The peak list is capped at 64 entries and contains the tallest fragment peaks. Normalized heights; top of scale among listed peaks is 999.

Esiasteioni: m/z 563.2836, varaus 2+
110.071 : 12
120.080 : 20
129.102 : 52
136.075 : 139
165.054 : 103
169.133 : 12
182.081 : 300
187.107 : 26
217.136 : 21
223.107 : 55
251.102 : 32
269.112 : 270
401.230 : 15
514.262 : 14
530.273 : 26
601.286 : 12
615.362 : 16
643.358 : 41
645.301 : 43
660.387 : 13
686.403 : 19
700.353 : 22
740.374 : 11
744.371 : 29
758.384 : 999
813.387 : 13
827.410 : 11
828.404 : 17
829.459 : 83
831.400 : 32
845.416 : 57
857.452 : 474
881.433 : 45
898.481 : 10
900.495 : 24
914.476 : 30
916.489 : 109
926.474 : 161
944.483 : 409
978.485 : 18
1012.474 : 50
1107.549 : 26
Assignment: IMRELDVSY
Conf.: very strong, 99%
Could also be: none found
Monoisotopic mass: 1124.5536 Da; Explained intensity: 84%; Backbone bonds with an ion: 8 of 8; From protein: Dolichyl-diphosphooligosaccharide--protein glycosyltransferase subunit STT3A (STT3A, P46977); Protein positions: 569-577; Observed mass: 1124.553 Da
Peak labels:
immonium Y: 136.075
y1: 182.081
VS internal: 187.107
a2: 217.136
y2-H2O: 251.102
y2: 269.112
b3: 401.230
RELD internal: 514.262
b4: 530.273
a5: 615.362
b5: 643.358
b6-H2O: 740.374
b6: 758.384
a7: 829.459
b7: 857.452
y7: 881.433
a8: 916.489
b8-H2O: 926.474
b8: 944.483
y8: 1012.474

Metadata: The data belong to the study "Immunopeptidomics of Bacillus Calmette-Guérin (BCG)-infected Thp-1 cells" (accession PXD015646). Recorded for this sample: organism: Homo sapiens infected with Mycobacterium bovis BCG; strain: THP-1; material: macrophage-like cells (PMA-differentiated); treatment: infection with BCG-GFP; extract: HLA class I-bound peptides (W6/32 immunoprecipitation); fraction: pooled even HPLC fractions. No protease was used to prepare these peptides. Note that the instrument was Orbitrap Fusion Lumos.